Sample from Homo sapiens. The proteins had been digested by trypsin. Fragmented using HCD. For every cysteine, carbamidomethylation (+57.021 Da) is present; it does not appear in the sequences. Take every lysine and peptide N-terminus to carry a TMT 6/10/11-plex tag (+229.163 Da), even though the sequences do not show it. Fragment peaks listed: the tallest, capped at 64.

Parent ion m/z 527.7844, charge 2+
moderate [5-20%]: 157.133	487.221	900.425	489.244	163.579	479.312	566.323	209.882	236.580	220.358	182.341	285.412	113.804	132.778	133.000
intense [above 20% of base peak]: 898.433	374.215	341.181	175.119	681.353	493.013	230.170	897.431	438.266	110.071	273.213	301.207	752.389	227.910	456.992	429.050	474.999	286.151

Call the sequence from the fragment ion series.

With m/z 527.7844 and charge 2+, the precursor has a neutral mass of 1053.554 Da.

y series, read from the C-terminus, starting from water plus a proton (19.018):
y1 175.119: +156.101 = R
y3 374.215: +199.096 = a gap consistent with A + Q
y4 489.244: +115.029 = D
From the final y ion to the full peptide (MH+): 565.32 = an unassigned stretch

b ions in order from the N-terminus, measured from a proton (1.007):
b1 301.207: +300.200 = A with the terminal +229.16
b2 438.266: +137.059 = H
b3 566.323: +128.057 = Q
b4 681.353: +115.030 = D
b5 752.389: +71.036 = A
Last b ion to whole peptide (MH+, less water): 284.16 = a gap consistent with Q + R

Joining the ladders at b 752.389 and y 175.119: 128.06 = Q

matched_peptide = AHQDAQR; calculated_mass = 1053.552 Da.

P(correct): 98%
Fragment assignments:
110.071  imm H
175.119  y1
230.170  whole tag
273.213  a1
286.151  y2-NH3
301.207  b1
341.181  b4(2+)
374.215  y3
438.266  b2
489.244  y4
566.323  b3
681.353  b4
752.389  b5